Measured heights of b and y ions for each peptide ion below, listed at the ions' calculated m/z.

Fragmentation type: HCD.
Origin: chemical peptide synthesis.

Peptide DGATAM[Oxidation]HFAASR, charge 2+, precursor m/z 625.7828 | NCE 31
173.056	2800 b2+
175.119	1600 y1+
244.093	3899 b3+
262.151	1400 y2+
333.188	2000 y3+
344.680	2200 y6++
345.140	1801 b4+
404.225	4500 y4+
416.178	1000 b5+
418.198	1700 y7++
453.716	2000 y8++
504.240	5098 y9++
539.759	1300 y10++
551.294	7202 y5+
563.213	300 b6+
568.269	4199 y11++
688.353	10000 y6+
700.272	1000 b7+
835.388	3301 y7+
847.340	600 b8+
906.425	3201 y8+
918.377	600 b9+
989.415	200 b10+
1007.473	1899 y9+

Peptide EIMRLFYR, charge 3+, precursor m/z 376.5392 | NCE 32
175.119	4299 y1+
243.134	100 b2+
338.182	5400 y2+
377.722	4900 y5++
443.242	10000 y6++
485.251	3601 y3+
499.784	800 y7++
598.335	2900 y4+

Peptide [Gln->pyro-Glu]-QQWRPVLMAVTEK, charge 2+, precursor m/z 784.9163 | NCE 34
147.113	8701 y1+
276.155	3000 y2+
377.203	8501 y3+
389.703	1100 b6++
446.245	2800 b7++
476.271	1700 y4+
511.766	1200 b8++
547.309	1700 y5+
582.278	2300 b4+
647.342	1400 b11++
678.349	1000 y6+
778.399	3000 b6+
891.484	6602 b7+
987.554	1700 y9+
1022.524	6001 b8+
1093.561	10000 b9+
1192.630	6201 b10+
1293.677	2900 b11+
1422.720	2200 b12+

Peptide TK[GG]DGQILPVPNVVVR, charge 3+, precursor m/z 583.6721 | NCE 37
175.119	900 y1+
274.187	200 y2+
342.214	900 y6++
344.193	500 b2+
373.256	400 y3+
459.220	400 b3+
472.324	400 y4+
516.241	100 b4+
586.367	800 y5+
644.300	2900 b5+
683.420	6699 y6+
757.384	2600 b6+
782.488	500 y7+
870.468	600 b7+
879.541	10000 y8+
992.625	200 y9+

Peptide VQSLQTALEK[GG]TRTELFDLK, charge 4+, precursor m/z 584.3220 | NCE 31
147.113	1400 y1+
228.134	3401 b2+
260.197	5400 y2+
315.166	800 b3+
375.224	500 y3+
428.250	600 b4+
511.287	300 y8++
522.292	300 y4+
536.298	1200 y12+++
556.309	1000 b5+
561.811	1000 y9++
593.660	200 y14+++
635.376	400 y5+
657.357	800 b6+
682.880	2600 y10++
703.051	400 y17+++
728.394	800 b7+
745.737	200 y18+++
747.402	7100 y11++
803.944	10000 y12++
839.462	4500 y13++
865.467	200 y7+
889.986	7002 y14++
954.015	2600 y15++
1010.557	200 y16++

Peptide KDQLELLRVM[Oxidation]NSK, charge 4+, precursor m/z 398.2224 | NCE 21
147.113	100 y1+
244.129	400 b2+
307.661	300 b5++
326.192	500 y8+++
372.188	2500 b3+
375.700	700 y6++
432.242	3799 y7++
485.272	2500 b4+
488.784	10000 y8++
495.223	100 y4+
553.305	3601 y9++
609.847	100 y10++
614.314	1000 b5+

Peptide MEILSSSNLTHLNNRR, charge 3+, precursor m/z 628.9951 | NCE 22
261.090	4900 b2+
374.174	2900 b3+
487.258	900 b4+
569.315	100 y9++
574.291	300 b5+
612.831	700 y10++
656.347	2200 y11++
699.863	8501 y12++
756.406	8701 y13++
812.948	10000 y14++
877.469	2500 y15++

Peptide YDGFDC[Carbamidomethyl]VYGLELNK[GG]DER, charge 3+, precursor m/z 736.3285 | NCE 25
175.119	700 y1+
279.098	5200 b2+
304.162	1899 y2+
331.167	300 y4++
336.119	2500 b3+
388.188	800 y5++
419.188	1899 y3+
444.730	1700 y6++
483.187	400 b4+
509.252	600 y7++
565.794	600 y8++
594.304	2500 y9++
598.214	1000 b5+
661.326	2000 y4+
675.836	4900 y10++
725.370	1700 y11++
758.245	500 b6+
775.369	5498 y5+
805.386	3000 y12++
857.313	1600 b7+
862.899	5498 y13++
888.453	4800 y6+
936.433	1500 y14++
964.944	10000 y15++
1017.496	5000 y7+
1020.377	600 b8+
1022.457	3999 y16++
1077.398	1300 b9+
1130.580	1300 y8+
1187.601	4700 y9+
1190.482	600 b10+
1319.525	700 b11+
1350.665	3999 y10+
1449.733	400 y11+

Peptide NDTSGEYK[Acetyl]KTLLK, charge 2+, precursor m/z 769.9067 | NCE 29
147.113	3501 y1+
230.077	4299 b2+
260.197	2600 y2+
331.125	800 b3+
474.329	1400 y4+
583.770	800 b10++
602.424	900 y5+
604.848	2700 y10++
655.372	10000 y11++
712.885	2600 y12++
772.529	1000 y6+
935.592	3101 y7+
1121.656	3501 y9+
1208.688	4600 y10+
1392.701	700 b12+